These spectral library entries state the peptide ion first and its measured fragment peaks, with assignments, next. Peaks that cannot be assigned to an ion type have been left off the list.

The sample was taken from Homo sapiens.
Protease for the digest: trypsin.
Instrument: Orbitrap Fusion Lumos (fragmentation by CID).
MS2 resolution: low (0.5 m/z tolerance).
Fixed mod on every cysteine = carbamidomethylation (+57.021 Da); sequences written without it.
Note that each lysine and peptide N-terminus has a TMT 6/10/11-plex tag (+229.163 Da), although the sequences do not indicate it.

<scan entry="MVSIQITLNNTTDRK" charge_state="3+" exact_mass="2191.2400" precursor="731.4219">
<mz_array>266.80 361.26 376.33 377.26 460.35 532.47 547.34 646.63 660.41 703.25 722.91 767.39 788.52 789.51 823.85 832.46 866.87 901.57 916.48 1002.62 1003.64 1660.87</mz_array>
<intensity_array>1000 427 647 198 331 340 315 319 346 361 499 418 557 280 365 197 180 293 175 320 181 191</intensity_array>
<ion>"y2++" "b1" "y1" "y1 isotope" "b2" "y2" "b3" "y9++" "b4" "y10++" "b11++" "y11++" "b5" "b5 isotope" "y12++" "y5-NH3" "y13++" "b6" "y14++" "b7" "b7 isotope" "b13"</ion>
</scan>
Match confidence: 0.99

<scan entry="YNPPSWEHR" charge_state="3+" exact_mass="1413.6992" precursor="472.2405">
<mz_array>221.11 312.24 314.15 351.27 441.22 442.28 454.47 466.32 507.30 508.20 627.30 714.35 788.46 789.50 811.41</mz_array>
<intensity_array>61 95 81 62 161 61 639 1000 854 76 156 308 107 45 197</intensity_array>
<ion>"y3++" "y2" "y4++" "b4++" "y3" "y3 isotope" "y7++" "prec-H2O+++" "b2" "b2 isotope" "y4" "y5" "b5" "b5 isotope" "y6"</ion>
</scan>
Match confidence: 0.99